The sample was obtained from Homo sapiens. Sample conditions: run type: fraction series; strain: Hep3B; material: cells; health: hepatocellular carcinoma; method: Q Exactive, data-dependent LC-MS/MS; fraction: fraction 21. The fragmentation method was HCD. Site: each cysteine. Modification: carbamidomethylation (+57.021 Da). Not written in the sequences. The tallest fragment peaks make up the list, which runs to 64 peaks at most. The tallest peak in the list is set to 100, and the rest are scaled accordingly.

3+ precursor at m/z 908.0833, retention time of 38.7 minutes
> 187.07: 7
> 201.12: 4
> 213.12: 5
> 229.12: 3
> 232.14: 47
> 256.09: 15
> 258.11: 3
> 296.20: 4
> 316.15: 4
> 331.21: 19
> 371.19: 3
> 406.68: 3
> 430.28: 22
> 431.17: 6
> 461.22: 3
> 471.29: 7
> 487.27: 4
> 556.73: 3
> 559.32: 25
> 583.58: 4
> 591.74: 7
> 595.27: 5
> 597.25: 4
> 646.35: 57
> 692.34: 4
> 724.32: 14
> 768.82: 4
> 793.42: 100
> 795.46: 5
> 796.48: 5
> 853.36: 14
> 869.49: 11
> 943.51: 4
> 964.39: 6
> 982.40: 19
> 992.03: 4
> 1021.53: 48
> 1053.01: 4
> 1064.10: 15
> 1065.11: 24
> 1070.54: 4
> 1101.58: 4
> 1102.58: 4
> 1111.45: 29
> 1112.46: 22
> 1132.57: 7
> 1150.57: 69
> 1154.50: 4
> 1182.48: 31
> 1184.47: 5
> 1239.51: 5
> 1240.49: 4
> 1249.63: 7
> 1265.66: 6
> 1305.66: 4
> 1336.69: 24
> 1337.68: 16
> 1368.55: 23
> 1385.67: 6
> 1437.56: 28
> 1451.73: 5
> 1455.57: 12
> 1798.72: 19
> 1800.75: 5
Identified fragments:
y2 +GR: 232.14
y3 +V: 331.21
y4 +V: 430.28
y5 +E: 559.32
y6 +S: 646.35
y7 +F: 793.42
y9 +DI: 1021.53
y10 +E: 1150.57
y11 +V: 1249.63
y12 +S: 1336.69
y10-18: 1132.57
b5-17: 595.27
b6-17: 724.32
b7-17: 853.36
b8-17: 982.40
b9-17: 1111.45
b10-17: 1182.48
b10-17^2+: 591.74
b11-17: 1239.51
b12-17: 1368.55
b13-17: 1455.57
b16-17: 1798.72
internal GE: 187.07
internal VE-28: 201.12
internal VE: 229.12
internal EAG: 258.11
internal ESV: 316.15
Rank 1: QPEKEEEEEAGESVEDIFSEVVGR selected as M+1 - 60%; else Q(+0.98)PEKEEEEEAGESVEDIFSEVVGR - 25%
Protein: ATP-dependent RNA helicase DDX54 (DDX54, Q8TDD1) | Residues: 632-655